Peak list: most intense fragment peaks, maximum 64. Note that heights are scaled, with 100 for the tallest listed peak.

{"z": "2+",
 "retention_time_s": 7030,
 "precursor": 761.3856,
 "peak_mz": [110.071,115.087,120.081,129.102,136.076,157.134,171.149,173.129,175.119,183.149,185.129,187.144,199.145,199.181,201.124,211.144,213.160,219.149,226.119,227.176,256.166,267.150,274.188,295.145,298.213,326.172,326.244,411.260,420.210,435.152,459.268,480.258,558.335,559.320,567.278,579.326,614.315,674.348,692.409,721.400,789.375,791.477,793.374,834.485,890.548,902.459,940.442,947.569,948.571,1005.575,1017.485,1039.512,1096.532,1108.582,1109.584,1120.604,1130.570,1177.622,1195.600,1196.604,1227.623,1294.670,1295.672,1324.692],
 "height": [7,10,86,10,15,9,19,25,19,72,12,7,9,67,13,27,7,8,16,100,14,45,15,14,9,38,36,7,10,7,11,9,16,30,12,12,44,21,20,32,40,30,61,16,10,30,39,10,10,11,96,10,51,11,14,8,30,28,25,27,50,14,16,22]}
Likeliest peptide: FFPIDIDDGVEVR [firm, 99%]
Mods: none
Chemical formula: C70H104N16O22
Calculated monoisotopic mass: 1520.7511 Da
Precursor mass error: +3.6 ppm
Explained intensity: 35%
Bond coverage: 9 of 12
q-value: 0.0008
Observed mass: 1520.757 Da
Order not shown by the fragments: G9-E11
Annotated peaks:
175.119 y1
274.188 y2
559.320 y5
674.348 y6
789.375 y7
902.459 y8
1017.485 y9
1130.570 y10
1227.623 y11
614.315 y11++
295.145 b2
267.150 a2
326.172 int(PID)
120.081 imm F

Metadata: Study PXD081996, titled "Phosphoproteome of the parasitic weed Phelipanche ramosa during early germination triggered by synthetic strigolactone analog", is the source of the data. Phenol protein extraction with phosphatase inhibitors, SP3 trypsin digestion, TiO2 phosphopeptide enrichment; nanoLC (PepMap Neo C18, 120 min gradient) on Orbitrap Exploris 240, data-dependent HCD, label-free. Conditions of this sample: organism: Phelipanche ramosa; material: seeds. Peptides were generated by digestion with trypsin. The spectra come from Orbitrap Exploris 240, and fragmentation was by HCD.